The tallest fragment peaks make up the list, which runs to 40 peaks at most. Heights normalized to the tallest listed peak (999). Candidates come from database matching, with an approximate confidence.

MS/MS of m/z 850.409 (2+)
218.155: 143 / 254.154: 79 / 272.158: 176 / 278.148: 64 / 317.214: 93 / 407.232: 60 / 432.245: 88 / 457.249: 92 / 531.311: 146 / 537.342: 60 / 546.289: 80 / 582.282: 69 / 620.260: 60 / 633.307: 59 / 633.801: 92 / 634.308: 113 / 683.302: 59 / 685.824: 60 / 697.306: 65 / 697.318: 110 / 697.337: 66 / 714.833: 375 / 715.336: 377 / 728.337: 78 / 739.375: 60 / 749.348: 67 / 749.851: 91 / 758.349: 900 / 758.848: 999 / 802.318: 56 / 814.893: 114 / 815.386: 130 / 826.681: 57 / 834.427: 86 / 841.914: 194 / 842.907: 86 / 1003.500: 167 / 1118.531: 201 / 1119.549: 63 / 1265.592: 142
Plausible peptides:
1) AISYFDNDKDVDVAK - almost certain
Backbone bonds with an ion: 9 of 14 | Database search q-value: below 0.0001 | Neutral mass: 1698.803 Da | Order not fixed by the main ion series: N7-D10, V13-K15
Ions assigned:
218.155: 143 [unknown] / 254.154: 79 [b(3)-18] / 272.158: 176 [b(3)] / 278.148: 64 [unknown] / 317.214: 93 [y(3)] / 407.232: 60 [unknown] / 432.245: 88 [y(4)] / 457.249: 92 [unknown] / 531.311: 146 [y(5)] / 537.342: 60 [unknown] / 546.289: 80 [unknown] / 582.282: 69 [b(5)] / 620.260: 60 [unknown] / 633.307: 59 [y(11)(2+)] / 633.801: 92 [unknown] / 634.308: 113 [unknown] / 683.302: 59 [b(12)-18(2+)] / 685.824: 60 [unknown] / 697.306: 65 [unknown] / 697.318: 110 [b(6)] / 697.337: 66 [unknown] / 714.833: 375 [y(12)(2+)] / 715.336: 377 [y(12)(2+) 13C] / 728.337: 78 [unknown] / 739.375: 60 [unknown] / 749.348: 67 [y(13)-18(2+)] / 749.851: 91 [y(13)-18(2+) 13C] / 758.349: 900 [y(13)(2+)] / 758.848: 999 [y(13)(2+) 13C] / 802.318: 56 [unknown] / 814.893: 114 [y(14)(2+)] / 815.386: 130 [unknown] / 826.681: 57 [unknown] / 834.427: 86 [unknown] / 841.914: 194 [unknown] / 842.907: 86 [unknown] / 1003.500: 167 [y(9)] / 1118.531: 201 [y(10)] / 1119.549: 63 [unknown] / 1265.592: 142 [y(11)]

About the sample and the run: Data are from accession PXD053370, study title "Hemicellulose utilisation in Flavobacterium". Sampled organism(s): Flavobacterium sp. F52. Conditions of this sample: strain: DSM2064 (UW101); material: whole cells; medium: minimal A medium with xyloglucan. The peptides come from proteins digested with trypsin. Run on Orbitrap Fusion.